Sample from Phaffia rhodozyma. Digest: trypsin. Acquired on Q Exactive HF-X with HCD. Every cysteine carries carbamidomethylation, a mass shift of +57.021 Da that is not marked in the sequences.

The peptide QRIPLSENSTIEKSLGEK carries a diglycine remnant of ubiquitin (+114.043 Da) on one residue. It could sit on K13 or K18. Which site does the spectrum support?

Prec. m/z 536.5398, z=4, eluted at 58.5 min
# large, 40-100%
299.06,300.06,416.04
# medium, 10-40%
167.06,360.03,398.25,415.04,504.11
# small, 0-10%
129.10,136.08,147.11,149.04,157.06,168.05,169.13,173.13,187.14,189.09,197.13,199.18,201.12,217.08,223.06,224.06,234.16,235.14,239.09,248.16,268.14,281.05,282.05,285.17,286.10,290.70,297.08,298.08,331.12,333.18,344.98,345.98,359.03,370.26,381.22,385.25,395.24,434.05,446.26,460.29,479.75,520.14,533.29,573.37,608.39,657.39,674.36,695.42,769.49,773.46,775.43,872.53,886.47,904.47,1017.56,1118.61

Compatible with y1 at 147.11, y3 at 333.18 and y5 at 533.29: K13. Not compatible: K18. K13 is the site: QRIPLSENSTIEK(+114.04)SLGEK.

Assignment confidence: 0.99
Assignments: 129.10 y1-H2O, 147.11 y1, 248.16 b4++, 268.14 b2-NH3, 285.17 b2, 333.18 y3, 370.26 a3, 381.22 b3-NH3, 398.25 b3, 446.26 y4, 533.29 y5, 608.39 b5, 695.42 b6, 775.43 y6, 886.47 y7-H2O, 904.47 y7, 1017.56 y8, 1118.61 y9